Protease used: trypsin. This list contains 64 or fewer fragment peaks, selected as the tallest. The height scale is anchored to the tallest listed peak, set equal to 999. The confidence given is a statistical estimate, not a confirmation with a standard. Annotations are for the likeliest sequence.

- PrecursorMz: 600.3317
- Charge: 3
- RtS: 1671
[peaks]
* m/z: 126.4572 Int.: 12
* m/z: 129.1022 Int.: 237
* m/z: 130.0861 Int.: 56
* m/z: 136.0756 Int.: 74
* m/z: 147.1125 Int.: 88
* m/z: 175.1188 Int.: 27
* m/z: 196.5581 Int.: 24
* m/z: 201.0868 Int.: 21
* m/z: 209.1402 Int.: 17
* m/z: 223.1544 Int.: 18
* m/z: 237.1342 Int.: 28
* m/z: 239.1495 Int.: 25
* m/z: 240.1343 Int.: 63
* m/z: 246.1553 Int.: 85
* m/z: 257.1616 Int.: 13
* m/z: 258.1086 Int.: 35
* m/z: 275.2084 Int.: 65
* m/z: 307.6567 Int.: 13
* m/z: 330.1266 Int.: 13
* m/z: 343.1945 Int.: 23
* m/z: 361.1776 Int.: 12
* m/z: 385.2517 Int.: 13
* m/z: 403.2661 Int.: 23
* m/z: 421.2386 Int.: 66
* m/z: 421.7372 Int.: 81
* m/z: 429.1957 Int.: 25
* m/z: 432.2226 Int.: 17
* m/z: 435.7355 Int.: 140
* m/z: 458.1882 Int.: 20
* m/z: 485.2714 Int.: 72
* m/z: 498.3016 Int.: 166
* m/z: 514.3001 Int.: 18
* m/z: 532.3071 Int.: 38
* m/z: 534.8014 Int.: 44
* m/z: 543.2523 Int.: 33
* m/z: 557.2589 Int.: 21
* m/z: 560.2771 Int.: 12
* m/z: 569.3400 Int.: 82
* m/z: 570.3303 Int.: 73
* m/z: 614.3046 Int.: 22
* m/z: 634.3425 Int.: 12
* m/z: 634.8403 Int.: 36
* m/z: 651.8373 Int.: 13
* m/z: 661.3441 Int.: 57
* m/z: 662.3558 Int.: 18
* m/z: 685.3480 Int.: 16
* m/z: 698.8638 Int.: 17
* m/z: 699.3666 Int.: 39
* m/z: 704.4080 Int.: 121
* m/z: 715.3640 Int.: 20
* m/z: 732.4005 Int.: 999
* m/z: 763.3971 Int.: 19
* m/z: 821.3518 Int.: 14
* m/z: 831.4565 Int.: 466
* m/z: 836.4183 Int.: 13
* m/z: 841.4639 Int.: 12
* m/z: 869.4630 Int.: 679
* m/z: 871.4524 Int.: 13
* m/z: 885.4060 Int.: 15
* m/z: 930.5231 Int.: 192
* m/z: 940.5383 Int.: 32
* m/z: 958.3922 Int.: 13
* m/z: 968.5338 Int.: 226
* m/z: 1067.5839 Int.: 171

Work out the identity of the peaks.
ion	m/z
y1	147.1125
y2	275.2084
y3	403.2661
y4	532.3071
y5	661.3441
y7	831.4565
y8	930.5231
b4	498.3016
b5	569.3400
b6	732.4005
b7	869.4630
b8	968.5338
b11²⁺	634.3425
b12²⁺	698.8638
y1-H2O	129.1022
y1-NH3	130.0861
y4-H2O	514.3001
a6	704.4080
a7	841.4639
a8	940.5383
internal-AE	201.0868
internal-HV-CO	209.1402
internal-HV	237.1342
internal-QK	257.1616
internal-EQ	258.1086
internal-AEE	330.1266
internal-VAEE	429.1957
internal-AEEQ	458.1882
Imm-Y	136.0756

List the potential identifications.
RLLDAYHVVAEEQKK
Posterior probability: 0.99

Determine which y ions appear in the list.
y1, y2, y3, y4, y5, y7 and y8.

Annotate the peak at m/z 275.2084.
m/z 275.2084, ion y2, the last 2 residues (KK), charge 1+.

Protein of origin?
Stress-response A/B barrel domain-containing protein (SMACR_02890, A0A8S8ZNL7), residues 26 to 40.

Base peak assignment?
The ion b6 gives the peak at m/z 732.4005; it corresponds to the first 6 residues (RLLDAY), charge 1+.